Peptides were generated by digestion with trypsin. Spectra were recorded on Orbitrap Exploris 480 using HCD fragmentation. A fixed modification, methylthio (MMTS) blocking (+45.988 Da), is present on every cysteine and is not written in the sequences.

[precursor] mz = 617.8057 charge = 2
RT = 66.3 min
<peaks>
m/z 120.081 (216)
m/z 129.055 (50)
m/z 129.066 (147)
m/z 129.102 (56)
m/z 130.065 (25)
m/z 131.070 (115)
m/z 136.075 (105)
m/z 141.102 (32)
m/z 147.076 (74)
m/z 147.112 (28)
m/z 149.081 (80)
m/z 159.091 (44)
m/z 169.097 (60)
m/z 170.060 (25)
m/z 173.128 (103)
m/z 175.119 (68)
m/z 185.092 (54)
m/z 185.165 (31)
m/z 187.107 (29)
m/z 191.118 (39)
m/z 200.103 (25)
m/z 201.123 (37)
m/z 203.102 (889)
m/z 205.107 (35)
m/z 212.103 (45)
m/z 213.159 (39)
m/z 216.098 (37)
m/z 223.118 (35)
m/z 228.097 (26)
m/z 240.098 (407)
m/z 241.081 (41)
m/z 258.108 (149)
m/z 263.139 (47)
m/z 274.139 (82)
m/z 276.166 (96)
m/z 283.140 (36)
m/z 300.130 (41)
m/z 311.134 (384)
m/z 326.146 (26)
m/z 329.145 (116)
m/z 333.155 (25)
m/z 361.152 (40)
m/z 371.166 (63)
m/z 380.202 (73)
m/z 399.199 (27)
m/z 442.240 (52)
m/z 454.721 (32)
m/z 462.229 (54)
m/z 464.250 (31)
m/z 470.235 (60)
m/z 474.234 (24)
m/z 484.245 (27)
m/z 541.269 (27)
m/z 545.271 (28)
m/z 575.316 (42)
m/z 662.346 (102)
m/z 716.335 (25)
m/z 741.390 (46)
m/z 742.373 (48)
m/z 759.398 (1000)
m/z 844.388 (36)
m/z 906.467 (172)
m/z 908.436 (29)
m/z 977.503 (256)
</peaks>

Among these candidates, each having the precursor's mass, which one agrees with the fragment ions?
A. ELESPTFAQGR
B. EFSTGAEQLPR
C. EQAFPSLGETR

Answer C: EQAFPSLGETR.

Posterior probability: 99%
Marked peaks: 120.081 imm F | 173.128 int. SL-28 | 175.119 y1 | 185.092 int. PS | 200.103 int. QA | 201.123 int. SL | 240.098 b2-18 | 241.081 b2-17 | 258.108 b2 | 276.166 y2 | 311.134 b3-18 | 329.145 b3 | 380.202 y7^2 | 462.229 y4 | 575.316 y5 | 662.346 y6 | 741.390 y7-18 | 742.373 y7-17 | 759.398 y7 | 906.467 y8 | 977.503 y9